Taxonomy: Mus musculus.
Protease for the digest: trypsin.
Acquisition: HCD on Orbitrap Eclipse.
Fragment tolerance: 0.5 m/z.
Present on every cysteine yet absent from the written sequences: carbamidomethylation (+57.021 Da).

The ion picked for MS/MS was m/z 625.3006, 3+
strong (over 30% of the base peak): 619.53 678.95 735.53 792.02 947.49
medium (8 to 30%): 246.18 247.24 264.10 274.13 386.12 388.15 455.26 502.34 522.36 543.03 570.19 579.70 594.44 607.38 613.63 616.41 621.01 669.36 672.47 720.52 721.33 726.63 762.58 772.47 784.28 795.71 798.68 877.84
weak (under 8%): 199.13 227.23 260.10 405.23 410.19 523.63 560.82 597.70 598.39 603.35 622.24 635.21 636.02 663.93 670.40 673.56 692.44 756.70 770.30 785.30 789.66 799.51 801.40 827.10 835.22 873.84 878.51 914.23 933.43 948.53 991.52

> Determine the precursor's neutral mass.
Mass (neutral) 1872.880 Da, computed as (m/z − 1.00728) × 3.

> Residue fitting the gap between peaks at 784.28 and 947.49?
Between the peaks lies a gap of 163.21, matching tyrosine (Y), for which the residue mass is 163.06.

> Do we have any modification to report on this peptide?
No modifications to list.

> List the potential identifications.
1. QYLLSGQHYDFPSYR, almost certain, 99%

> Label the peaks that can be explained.
a2 at 264.10, b2-H2O at 274.13, b3-NH3 at 388.15, b3 at 405.23, b8-H2O 2+ at 455.26, y4 at 522.36, y8 2+ at 543.03, b10-H2O 2+ at 594.44, b10 2+ at 603.35, parent-H2O 3+ at 619.53, y5 at 669.36, y5 isotope at 670.40, y11 2+ at 678.95, y12 2+ at 735.53, b7-H2O at 772.47, y6 at 784.28, y6 isotope at 785.30, y13 2+ at 792.02, y7 at 947.49, y7 isotope at 948.53

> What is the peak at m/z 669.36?
The peak at m/z 669.36 is the ion y5, which here means the last 5 residues (FPSYR), charge 1+.

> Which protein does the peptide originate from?
Required for excision 1-B domain-containing protein (Rex1bd, Q9CYZ6), residues 56 to 70.

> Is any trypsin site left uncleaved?
Zero.